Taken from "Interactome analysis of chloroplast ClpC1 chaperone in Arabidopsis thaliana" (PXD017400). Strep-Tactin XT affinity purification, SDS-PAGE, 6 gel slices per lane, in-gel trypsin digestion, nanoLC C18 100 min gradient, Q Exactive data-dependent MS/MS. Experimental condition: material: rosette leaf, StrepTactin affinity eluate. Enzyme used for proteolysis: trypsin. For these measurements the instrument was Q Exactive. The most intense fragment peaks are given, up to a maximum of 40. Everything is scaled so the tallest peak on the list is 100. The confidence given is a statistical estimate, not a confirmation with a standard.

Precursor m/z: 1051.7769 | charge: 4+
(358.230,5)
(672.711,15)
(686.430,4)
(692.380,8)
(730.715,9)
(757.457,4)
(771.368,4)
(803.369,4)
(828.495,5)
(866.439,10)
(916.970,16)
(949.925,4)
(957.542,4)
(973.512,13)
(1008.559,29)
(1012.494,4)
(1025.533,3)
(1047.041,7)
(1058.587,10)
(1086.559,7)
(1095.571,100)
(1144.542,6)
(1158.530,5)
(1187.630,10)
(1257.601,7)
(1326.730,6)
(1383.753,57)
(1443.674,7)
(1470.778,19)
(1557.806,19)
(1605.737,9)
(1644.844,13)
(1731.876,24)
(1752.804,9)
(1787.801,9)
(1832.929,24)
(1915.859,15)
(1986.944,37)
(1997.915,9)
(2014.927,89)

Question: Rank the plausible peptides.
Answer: LNENTWLNYRGEDFYVPFLTSSSSPVETEAAQVSKPK (confident, 99%)

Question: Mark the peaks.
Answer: 686.430 = y6, 757.457 = y7, 828.495 = y8, 957.542 = y9, 1058.587 = y10, 1187.630 = y11, 1383.753 = y13, 692.380 = y13++, 1470.778 = y14, 1557.806 = y15, 1644.844 = y16, 1731.876 = y17, 866.439 = y17++, 1832.929 = y18, 916.970 = y18++, 973.512 = y19++, 1047.041 = y20++, 1095.571 = y21++, 730.715 = y21+++, 1605.737 = b13, 803.369 = b13++, 1752.804 = b14, 1915.859 = b15, 2014.927 = b16, 1086.559 = y21-H2O++, 949.925 = b15-NH3++, 1997.915 = b16-NH3, 1986.944 = a16

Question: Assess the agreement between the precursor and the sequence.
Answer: By calculation the m/z is 1051.7682, which means an error of +8.3 ppm.

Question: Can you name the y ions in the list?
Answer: y6, y7, y8, y9, y10, y11, y13, y14, y15, y16, y17, y18, y19, y20 and y21.